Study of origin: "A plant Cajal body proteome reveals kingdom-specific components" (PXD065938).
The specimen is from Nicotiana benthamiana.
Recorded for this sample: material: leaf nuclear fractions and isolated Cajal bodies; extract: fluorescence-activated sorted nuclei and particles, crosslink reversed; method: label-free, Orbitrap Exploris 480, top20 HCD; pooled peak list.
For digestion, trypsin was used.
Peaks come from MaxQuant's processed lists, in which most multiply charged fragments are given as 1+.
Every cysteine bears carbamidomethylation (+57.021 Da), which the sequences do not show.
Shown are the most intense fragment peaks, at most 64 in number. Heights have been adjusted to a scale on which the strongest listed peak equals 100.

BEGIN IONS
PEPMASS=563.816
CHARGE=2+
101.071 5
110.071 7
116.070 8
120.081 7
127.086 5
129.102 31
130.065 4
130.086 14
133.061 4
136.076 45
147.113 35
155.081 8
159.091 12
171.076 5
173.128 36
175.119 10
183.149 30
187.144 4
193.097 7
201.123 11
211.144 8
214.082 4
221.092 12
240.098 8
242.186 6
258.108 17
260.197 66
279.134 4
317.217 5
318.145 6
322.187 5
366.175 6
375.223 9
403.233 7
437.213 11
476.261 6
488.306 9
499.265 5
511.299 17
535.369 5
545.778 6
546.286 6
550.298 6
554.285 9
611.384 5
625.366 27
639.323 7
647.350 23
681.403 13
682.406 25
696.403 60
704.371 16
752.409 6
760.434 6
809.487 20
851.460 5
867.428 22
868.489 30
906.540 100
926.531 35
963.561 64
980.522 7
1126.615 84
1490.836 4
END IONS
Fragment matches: 906.540 y8, 260.197 y2, 963.561 y9, 696.403 y6, 136.076 Y immonium, 147.113 y1, 129.102 y1-H2O, 183.149 internal PI-CO, 625.366 y5, 647.350 internal PIAHID, 867.428 b8, 809.487 y7, 130.086 y1-NH3, 221.092 b2, 437.213 internal AHID, 488.306 y4, 375.223 y3, 155.081 internal GP, 211.144 internal PI, 193.097 a2, 110.071 H immonium, 639.323 b6, 980.522 b9, 318.145 b3, 366.175 internal HID, 242.186 y2-H2O, 752.409 b7, 127.086 internal GP-CO, 322.187 internal IAH
Assignment: YGPIAHIDLK - 99%
Modifications: none
Chemical formula: C53H83N13O14
Calculated monoisotopic mass: 1125.6182 Da
Intensity explained: 60%
Cleavages seen: 9 of 9